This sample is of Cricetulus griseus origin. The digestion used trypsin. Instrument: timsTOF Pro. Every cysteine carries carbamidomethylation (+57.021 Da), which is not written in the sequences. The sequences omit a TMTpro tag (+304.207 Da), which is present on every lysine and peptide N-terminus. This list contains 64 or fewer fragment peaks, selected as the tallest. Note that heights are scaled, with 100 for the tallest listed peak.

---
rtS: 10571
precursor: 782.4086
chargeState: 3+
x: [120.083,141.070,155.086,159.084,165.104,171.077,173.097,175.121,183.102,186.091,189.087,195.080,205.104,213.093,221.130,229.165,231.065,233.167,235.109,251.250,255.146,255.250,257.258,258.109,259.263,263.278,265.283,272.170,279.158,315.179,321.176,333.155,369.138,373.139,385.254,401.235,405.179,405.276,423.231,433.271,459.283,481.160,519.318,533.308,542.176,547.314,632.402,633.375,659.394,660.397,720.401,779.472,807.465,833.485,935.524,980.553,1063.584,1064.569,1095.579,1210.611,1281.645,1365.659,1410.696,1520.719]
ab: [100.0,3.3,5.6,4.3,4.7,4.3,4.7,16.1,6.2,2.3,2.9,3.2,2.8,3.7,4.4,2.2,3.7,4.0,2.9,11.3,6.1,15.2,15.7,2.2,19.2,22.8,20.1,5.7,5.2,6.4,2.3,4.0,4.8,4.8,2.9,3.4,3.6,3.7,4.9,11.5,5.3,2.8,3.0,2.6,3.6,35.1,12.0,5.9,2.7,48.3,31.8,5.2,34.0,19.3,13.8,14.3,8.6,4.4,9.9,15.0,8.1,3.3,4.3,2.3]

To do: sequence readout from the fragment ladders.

The precursor sits at m/z 782.4086 with charge 3+, so the neutral mass is 2344.204 Da.

The y series goes from the C-terminus, and its starting value is water plus a proton (19.018):
y1 175.121: +156.103 = R
y2 272.170: +97.049 = P
y3 385.254: +113.084 = L/I
y5 633.375: +248.121 = tentatively F + T, order unknown
y6 720.401: +87.026 = S
y7 833.485: +113.084 = L/I
y8 980.553: +147.068 = F
y9 1095.579: +115.026 = D
y10 1210.611: +115.032 = D
y11 1281.645: +71.034 = A
y12 1410.696: +129.051 = E
Mass difference, last y ion to MH+: 934.52 = an unassigned stretch

b ladder as read from the N-terminus, with a proton (1.007) as the base:
b1 433.271: +432.264 = Q with the terminal +304.21
b2 547.314: +114.043 = N
b3 660.397: +113.083 = L/I
b4 807.465: +147.068 = F
b5 935.524: +128.059 = Q
b6 1064.569: +129.045 = E
b 1365.659: +301.090 = tentatively D + W, order unknown

Putting the steps together: QNLFQEADDFLS[248.121 Da]LPR. This is not a full sequence. Mass does not tell L from I, so L stands for either.

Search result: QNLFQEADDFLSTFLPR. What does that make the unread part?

TF weighs 248.116, for the gap of 248.121.
The peptide's calculated mass is 2344.202 Da.

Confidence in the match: very high
Fragment assignments: int. ST-H2O 171.077, y1 175.121, int. ST 189.087, y2-NH3 255.146, int. QE 258.109, y2 272.170, y3 385.254, a1 405.276, b1 433.271, a2 519.318, b2 547.314, a3 632.402, y5 633.375, b3 660.397, y6 720.401, a4 779.472, b4 807.465, y7 833.485, b5 935.524, y8 980.553, b6 1064.569, y9 1095.579, y10 1210.611, y11 1281.645, b9 1365.659, y12 1410.696